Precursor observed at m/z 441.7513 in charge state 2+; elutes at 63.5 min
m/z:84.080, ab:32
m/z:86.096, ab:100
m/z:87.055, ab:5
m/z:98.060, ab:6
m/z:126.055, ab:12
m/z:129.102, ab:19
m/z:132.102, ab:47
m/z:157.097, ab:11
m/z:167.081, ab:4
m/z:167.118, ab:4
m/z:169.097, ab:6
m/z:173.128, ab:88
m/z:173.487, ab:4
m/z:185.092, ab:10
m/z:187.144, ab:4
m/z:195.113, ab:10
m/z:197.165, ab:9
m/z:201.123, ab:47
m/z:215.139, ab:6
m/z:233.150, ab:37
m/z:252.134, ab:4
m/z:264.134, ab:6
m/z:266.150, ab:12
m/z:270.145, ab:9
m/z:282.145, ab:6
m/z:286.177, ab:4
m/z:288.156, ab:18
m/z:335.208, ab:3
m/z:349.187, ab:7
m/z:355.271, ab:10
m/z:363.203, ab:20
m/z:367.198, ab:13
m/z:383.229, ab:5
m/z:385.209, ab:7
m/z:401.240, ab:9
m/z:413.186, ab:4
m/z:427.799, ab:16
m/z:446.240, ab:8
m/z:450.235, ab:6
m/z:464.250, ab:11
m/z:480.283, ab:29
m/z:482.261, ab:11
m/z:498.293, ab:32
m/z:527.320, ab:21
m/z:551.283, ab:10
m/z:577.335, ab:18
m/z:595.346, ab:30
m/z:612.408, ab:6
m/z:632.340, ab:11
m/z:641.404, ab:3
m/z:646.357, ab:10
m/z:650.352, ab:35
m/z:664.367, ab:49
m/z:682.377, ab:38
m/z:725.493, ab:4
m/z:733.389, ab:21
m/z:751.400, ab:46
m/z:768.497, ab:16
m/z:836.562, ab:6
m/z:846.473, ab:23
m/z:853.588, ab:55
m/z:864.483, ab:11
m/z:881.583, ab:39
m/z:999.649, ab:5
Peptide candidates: {"SLSPPPATL": 0.99}
Calculated monoisotopic mass: 881.4858 Da | Precursor error: +2.5 ppm | Backbone bonds with an ion: 6 of 8 | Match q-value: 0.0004 | Organism: Homo sapiens | Neutral mass: 881.488 Da
Annotation:
86.096  imm. L/I
132.102  y1
157.097  internal SP-CO
167.081  internal SP-H2O
167.118  internal PP-CO
169.097  internal PA
173.128  a2
185.092  internal SP
195.113  internal PP
201.123  b2
215.139  y2-H2O
233.150  y2
264.134  internal SPP-H2O
266.150  internal PPA
270.145  b3-H2O
282.145  internal SPP
286.177  y3-H2O
288.156  b3
363.203  internal PPPA
367.198  b4-H2O
383.229  y4-H2O
385.209  b4
401.240  y4
464.250  b5-H2O
480.283  y5-H2O
482.261  b5
498.293  y5
577.335  y6-H2O
595.346  y6
632.340  b7-H2O
650.352  b7
664.367  y7-H2O
682.377  y7
733.389  b8-H2O
751.400  b8

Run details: The sample was taken from Homo sapiens. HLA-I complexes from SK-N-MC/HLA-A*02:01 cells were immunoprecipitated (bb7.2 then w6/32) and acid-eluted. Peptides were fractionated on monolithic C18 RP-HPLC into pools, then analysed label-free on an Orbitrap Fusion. Recorded for this sample: run type: fraction series; strain: SK-N-MC expressing HLA-A*02:01; material: cells; health: Ewing sarcoma; treatment: untreated; extract: HLA class I peptides (bb7.2 immunoprecipitation); fraction: 6. Sample preparation did not include digestion with a protease. The peptides were measured on Orbitrap Fusion.